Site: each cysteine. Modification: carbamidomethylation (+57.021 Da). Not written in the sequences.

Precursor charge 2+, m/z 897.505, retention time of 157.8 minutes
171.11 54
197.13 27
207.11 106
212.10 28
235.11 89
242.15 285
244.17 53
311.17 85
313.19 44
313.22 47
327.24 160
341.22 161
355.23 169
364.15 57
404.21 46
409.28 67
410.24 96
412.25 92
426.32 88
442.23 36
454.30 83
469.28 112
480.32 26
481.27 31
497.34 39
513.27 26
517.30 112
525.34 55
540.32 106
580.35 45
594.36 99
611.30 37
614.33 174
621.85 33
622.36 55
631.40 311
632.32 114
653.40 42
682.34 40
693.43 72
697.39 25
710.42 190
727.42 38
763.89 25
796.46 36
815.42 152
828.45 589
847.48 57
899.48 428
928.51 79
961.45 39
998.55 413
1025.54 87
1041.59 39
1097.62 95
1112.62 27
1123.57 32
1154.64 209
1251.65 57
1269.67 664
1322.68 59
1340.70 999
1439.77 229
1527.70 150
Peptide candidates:
#1 LGALVAN(+0.98)GVVAPVDLGEAK - 99%
PTMs: deamidation on N7; Bonds covered: 13 of 18; Observed mass: 1792.995 Da
Peaks accounted for: 171.11 is b2, 197.13 is int. PV, 242.15 is b3, 327.24 is a4, 341.22 is int. GALV, 355.23 is b4, 404.21 is y4, 454.30 is b5, 497.34 is a6, 517.30 is y5, 525.34 is b6, 611.30 is int. PVDLGE, 632.32 is y6, 697.39 is b8, 796.46 is b9, 828.45 is y8, 899.48 is y9, 998.55 is y10, 1097.62 is y11, 1154.64 is y12, 1251.65 is y13-H2O, 1269.67 is y13, 1322.68 is y14-H2O, 1340.70 is y14, 1439.77 is y15

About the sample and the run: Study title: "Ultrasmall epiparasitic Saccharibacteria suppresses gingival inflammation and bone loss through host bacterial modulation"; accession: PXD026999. This sample is of Schaalia odontolytica origin. The sample: material: cell wall; medium: brain heart infusion (BHI) broth; time: 24 h growth; extract: mutanolysin-released cell wall proteins. The protein sample was treated with trypsin for digestion. MS used: Orbitrap Fusion.